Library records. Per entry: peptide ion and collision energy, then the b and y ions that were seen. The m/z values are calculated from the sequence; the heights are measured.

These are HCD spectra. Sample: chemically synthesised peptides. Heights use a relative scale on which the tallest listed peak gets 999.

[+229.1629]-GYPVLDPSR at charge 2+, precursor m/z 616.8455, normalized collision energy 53
[175.119, 999] "y1"
[262.151, 100] "y2"
[287.192, 739] "b1"
[359.204, 859] "y3"
[450.255, 569] "b2"
[547.308, 80] "b3"
[646.376, 70] "b4"

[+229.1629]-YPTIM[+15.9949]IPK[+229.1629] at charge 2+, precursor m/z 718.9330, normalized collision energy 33
[376.276, 70] "y1"
[393.234, 999] "b1"
[473.328, 979] "y2"
[490.286, 30] "b2"
[522.820, 150] "y7++"
[586.413, 110] "y3"
[591.334, 70] "b3"
[704.418, 130] "b4"
[733.448, 70] "y4"
[846.532, 50] "y5"
[851.453, 70] "b5"
[947.580, 10] "y6"
[964.538, 70] "b6"
[1044.632, 260] "y7"

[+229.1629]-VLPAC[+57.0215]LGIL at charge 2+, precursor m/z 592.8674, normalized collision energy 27
[132.102, 30] "y1"
[245.186, 140] "y2"
[302.207, 30] "y3"
[329.239, 20] "b1"
[415.292, 30] "y4"
[442.323, 140] "b2"
[610.413, 220] "b4"
[770.443, 529] "b5"
[883.527, 160] "b6"
[940.549, 999] "b7"
[1053.633, 20] "b8"

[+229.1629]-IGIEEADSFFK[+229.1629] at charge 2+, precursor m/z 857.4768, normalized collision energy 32
[343.254, 599] "b1"
[376.276, 460] "y1"
[400.276, 290] "b2"
[513.360, 360] "b3"
[523.344, 290] "y2"
[642.402, 350] "b4"
[670.413, 130] "y3"
[757.445, 999] "y4"
[771.445, 300] "b5"
[842.482, 180] "b6"
[872.472, 200] "y5"
[943.509, 300] "y6"
[957.509, 869] "b7"
[1044.541, 130] "b8"
[1072.551, 250] "y7"
[1191.609, 150] "b9"
[1201.594, 310] "y8"
[1314.678, 80] "y9"
[1338.678, 140] "b10"
[1371.699, 519] "y10"

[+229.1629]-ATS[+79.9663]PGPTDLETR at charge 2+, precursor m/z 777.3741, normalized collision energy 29
[175.119, 190] "y1"
[276.167, 470] "y2"
[301.207, 190] "b1"
[402.255, 120] "b2"
[405.209, 30] "y3"
[518.293, 440] "y4"
[569.253, 70] "b3"
[633.320, 40] "y5"
[723.328, 80] "b5"
[831.421, 110] "y7"
[888.442, 30] "y8"
[985.495, 999] "y9"
[1036.455, 90] "b8"
[1278.582, 50] "b10"

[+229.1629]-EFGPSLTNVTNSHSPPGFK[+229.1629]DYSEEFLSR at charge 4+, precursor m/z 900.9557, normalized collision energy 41
[175.119, 400] "y1"
[262.151, 100] "y2"
[359.213, 649] "b1"
[375.235, 70] "y3"
[506.281, 460] "b2"
[522.303, 300] "y4"
[563.303, 939] "b3"
[634.326, 70] "y14+++"
[651.346, 250] "y5"
[660.355, 60] "b4"
[747.387, 999] "b5"
[751.888, 50] "y10++"
[780.389, 60] "y6"
[825.422, 60] "y11++"
[853.933, 170] "y12++"
[860.472, 460] "b6"
[867.421, 110] "y7"
[902.459, 589] "y13++"
[950.986, 599] "y14++"
[961.519, 300] "b7"
[994.502, 180] "y15++"
[1030.484, 539] "y8"
[1032.514, 60] "y26+++"
[1075.562, 450] "b8"
[1145.511, 110] "y9"
[1174.631, 140] "b9"
[1275.678, 40] "b10"
[1389.721, 50] "b11"

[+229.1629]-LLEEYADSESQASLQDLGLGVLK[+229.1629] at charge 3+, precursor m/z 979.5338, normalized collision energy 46
[343.254, 450] "b1"
[376.276, 729] "y1"
[456.338, 350] "b2"
[489.360, 609] "y2"
[585.381, 529] "b3"
[588.428, 120] "y3"
[645.450, 490] "y4"
[686.424, 130] "y11++"
[714.424, 999] "b4"
[758.534, 90] "y5"
[815.555, 240] "y6"
[877.487, 480] "b5"
[928.639, 40] "y7"
[948.524, 230] "b6"
[1043.666, 30] "y8"
[1063.551, 400] "b7"
[1150.583, 100] "b8"
[1279.625, 70] "b9"

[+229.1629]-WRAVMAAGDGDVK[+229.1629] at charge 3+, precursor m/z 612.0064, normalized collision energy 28
[286.679, 20] "b2++"
[322.198, 20] "b3++"
[371.732, 30] "b4++"
[376.276, 310] "y1"
[410.224, 10] "y6++"
[437.252, 70] "b5++"
[445.743, 20] "y7++"
[472.771, 110] "b6++"
[475.344, 370] "y2"
[481.261, 10] "y8++"
[508.289, 190] "b7++"
[536.800, 100] "b8++"
[590.371, 110] "y3"
[594.313, 999] "b9++"
[622.824, 90] "b10++"
[631.834, 30] "y11++"
[647.393, 390] "y4"
[680.337, 460] "b11++"
[729.872, 50] "b12++"
[742.456, 10] "b4"
[762.419, 40] "y5"
[819.441, 70] "y6"
[890.478, 30] "y7"
[961.515, 20] "y8"
[1015.571, 10] "b7"

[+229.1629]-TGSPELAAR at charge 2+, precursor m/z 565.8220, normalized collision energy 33
[175.119, 999] "y1"
[317.193, 70] "y3"
[331.218, 300] "b1"
[388.239, 80] "b2"
[430.277, 609] "y4"
[475.271, 330] "b3"
[656.373, 210] "y6"
[701.367, 839] "b5"
[743.405, 70] "y7"
[800.426, 290] "y8"
[814.451, 310] "b6"
[885.488, 430] "b7"
[956.525, 370] "b8"